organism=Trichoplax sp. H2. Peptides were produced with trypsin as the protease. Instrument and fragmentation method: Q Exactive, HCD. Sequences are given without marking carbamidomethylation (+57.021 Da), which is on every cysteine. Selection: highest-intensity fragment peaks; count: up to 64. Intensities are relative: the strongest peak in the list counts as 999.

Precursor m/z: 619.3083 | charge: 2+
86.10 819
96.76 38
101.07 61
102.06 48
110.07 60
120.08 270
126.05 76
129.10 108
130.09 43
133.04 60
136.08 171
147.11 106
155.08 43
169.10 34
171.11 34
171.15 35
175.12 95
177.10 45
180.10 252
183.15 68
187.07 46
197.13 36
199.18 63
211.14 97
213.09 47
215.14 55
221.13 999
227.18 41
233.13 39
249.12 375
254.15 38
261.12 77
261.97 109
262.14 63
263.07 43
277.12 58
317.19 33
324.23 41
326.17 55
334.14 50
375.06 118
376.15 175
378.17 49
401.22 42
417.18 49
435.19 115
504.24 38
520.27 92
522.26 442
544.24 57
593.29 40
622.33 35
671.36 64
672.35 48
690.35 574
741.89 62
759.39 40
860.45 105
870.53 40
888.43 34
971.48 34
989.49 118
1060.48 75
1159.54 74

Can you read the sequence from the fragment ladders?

Precursor m/z = 619.3083, charge = 2+, neutral mass = 1236.602 Da.

y ladder, read from the C-terminal end, beginning with water plus a proton (19.018):
y1 147.11: +128.09 = K
y2 262.14: +115.03 = D
y4 522.26: +260.12 = a mass that would fit L/I + M(+15.99), or P + Y
y5 593.29: +71.03 = A
y6 690.35: +97.06 = P
y8 860.45: +170.10 = a mass that would fit A + V, or G + L/I
y9 989.49: +129.04 = E
Step from the last y ion to MH+: 248.12 = a mass that would fit F + T

Reading the b ions from the N-terminus, with a proton (1.007) as the start:
b2 249.12: +248.11 = a mass that would fit F + T
b3 378.17: +129.05 = E
b4 435.19: +57.02 = G

b 435.19 plus y 690.35 differs from the neutral mass plus two protons by 113.08 = L/I

Reading, N- to C-terminus: [gap 248.11]EGLPA[gap 260.12]DK (unresolved stretches are given as masses). Mass does not tell L from I, so L stands for either.

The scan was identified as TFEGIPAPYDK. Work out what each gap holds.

Gap 248.11 -> TF (248.116)
Gap 260.12 -> PY (260.116)
Calculated mass 1236.603 Da; observed 1236.602 Da.

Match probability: 0.99
Peak assignments: a2 221.13, imm. L/I 86.10, y6 690.35, y4 522.26, b2 249.12, imm. F 120.08, int. PYD 376.15, imm. Y 136.08, y9 989.49, b4 435.19, y1-H2O 129.10, y1 147.11, y8 860.45, int. IP 211.14, int. PY 261.12, int. IP-CO 183.15, y2 262.14, int. FE 277.12, int. PAPYD 544.24, int. FEG 334.14, b3 378.17, b4-H2O 417.18, imm. E 102.06, int. EG 187.07, y1-NH3 130.09, y5 593.29, int. PY-CO 233.13, y4-H2O 504.24, int. GI 171.11, y9-H2O 971.48, int. PA 169.10